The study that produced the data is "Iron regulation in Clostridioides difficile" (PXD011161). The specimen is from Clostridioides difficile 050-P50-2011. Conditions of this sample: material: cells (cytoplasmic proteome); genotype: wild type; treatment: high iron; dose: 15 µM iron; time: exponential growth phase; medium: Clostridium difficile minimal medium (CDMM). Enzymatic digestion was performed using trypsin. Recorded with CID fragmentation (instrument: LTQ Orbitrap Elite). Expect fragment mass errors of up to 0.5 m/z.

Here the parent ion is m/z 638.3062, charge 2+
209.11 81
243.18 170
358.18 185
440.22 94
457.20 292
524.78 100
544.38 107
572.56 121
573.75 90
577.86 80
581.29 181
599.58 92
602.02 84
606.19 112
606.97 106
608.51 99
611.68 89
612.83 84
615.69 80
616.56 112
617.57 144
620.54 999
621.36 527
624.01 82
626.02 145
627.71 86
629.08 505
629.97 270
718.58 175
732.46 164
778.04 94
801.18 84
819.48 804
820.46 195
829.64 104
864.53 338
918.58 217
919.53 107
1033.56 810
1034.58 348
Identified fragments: y6 at 732.46; y7 +S at 819.48; y8 +V at 918.58; y9 +D at 1033.56; y10²⁺ +Q at 581.29; b2 +NQ at 243.18; b3 +D at 358.18; b4 +V at 457.20; b5 +S at 544.38; b4-NH3 at 440.22; precursor-H2O²⁺ at 629.08; y7 M+1 at 820.46; y8 M+1 at 919.53; y9 M+1 at 1034.58
Ranking:
  NQDVSDEDILK (very strong)
Modifications: none
Mass error: -0.9 ppm
Bond coverage: 5 of 10
Neutral mass: 1274.598 Da
Residues the ladder does not order: D6-K11